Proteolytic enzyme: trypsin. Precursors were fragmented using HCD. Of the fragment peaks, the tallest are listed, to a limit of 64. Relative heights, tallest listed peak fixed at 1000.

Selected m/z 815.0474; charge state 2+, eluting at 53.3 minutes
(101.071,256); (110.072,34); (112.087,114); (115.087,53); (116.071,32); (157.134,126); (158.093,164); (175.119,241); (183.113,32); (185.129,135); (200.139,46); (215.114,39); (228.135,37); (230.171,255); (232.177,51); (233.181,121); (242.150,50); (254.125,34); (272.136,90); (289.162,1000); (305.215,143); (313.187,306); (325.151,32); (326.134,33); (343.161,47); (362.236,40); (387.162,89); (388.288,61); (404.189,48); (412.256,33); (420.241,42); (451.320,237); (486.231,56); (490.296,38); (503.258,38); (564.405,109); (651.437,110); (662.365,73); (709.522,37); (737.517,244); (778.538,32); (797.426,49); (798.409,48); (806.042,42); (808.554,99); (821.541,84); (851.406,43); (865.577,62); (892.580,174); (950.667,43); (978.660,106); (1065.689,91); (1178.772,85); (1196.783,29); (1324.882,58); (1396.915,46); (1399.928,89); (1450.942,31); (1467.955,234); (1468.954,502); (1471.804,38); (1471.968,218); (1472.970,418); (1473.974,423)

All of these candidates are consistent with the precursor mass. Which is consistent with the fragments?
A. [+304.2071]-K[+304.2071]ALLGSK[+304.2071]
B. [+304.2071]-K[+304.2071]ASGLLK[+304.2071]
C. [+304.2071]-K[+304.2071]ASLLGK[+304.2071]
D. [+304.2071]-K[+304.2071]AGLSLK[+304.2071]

[+304.2071]-K[+304.2071]AGLSLK[+304.2071], labeled D.

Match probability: 99%
Marked peaks:
- cleaved tag, 305.215
- y1, 451.320
- y2, 564.405
- y3, 651.437
- a1, 709.522
- b1, 737.517
- precursor-H2O++, 806.042
- b2, 808.554
- y5, 821.541
- b3, 865.577
- y6, 892.580
- a4, 950.667
- b4, 978.660
- b5, 1065.689
- b6, 1178.772